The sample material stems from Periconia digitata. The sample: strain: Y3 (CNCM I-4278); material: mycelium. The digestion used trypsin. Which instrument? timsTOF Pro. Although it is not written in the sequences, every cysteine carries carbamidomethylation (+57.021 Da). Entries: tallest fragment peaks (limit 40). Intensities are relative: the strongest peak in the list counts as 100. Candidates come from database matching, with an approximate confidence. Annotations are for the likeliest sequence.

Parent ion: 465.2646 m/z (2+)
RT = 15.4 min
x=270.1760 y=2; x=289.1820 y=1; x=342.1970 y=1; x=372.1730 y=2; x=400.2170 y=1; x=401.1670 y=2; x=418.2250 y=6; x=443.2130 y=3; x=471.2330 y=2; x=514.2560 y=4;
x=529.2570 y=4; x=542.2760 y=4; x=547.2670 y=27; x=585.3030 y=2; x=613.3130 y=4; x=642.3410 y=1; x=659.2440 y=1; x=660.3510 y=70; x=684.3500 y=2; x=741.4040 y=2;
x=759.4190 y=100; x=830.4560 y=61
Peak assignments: 289.1820 (y3), 418.2250 (y4), 547.2670 (y5), 660.3510 (y6), 759.4190 (y7), 830.4560 (y8), 270.1760 (b3), 400.2170 (y4-H2O), 529.2570 (y5-H2O), 642.3410 (y6-H2O), 741.4040 (y7-H2O), 342.1970 (internal-VLE), 372.1730 (internal-LEE), 443.2130 (internal-LEEA)
Candidate sequences:
#1 VAVLEEAAK - almost certain, 99%
Mods: none
Chemical formula: C41H72N10O14
Calculated monoisotopic mass: 928.5229 Da
Error: -8.9 ppm
Explained intensity: 94%
Bonds covered: 6 of 8
From protein: NAD(P)-binding protein (PDIGIT_LOCUS2719, A0A9W4XR56)
Taxon: Periconia digitata
Measured neutral mass: 928.515 Da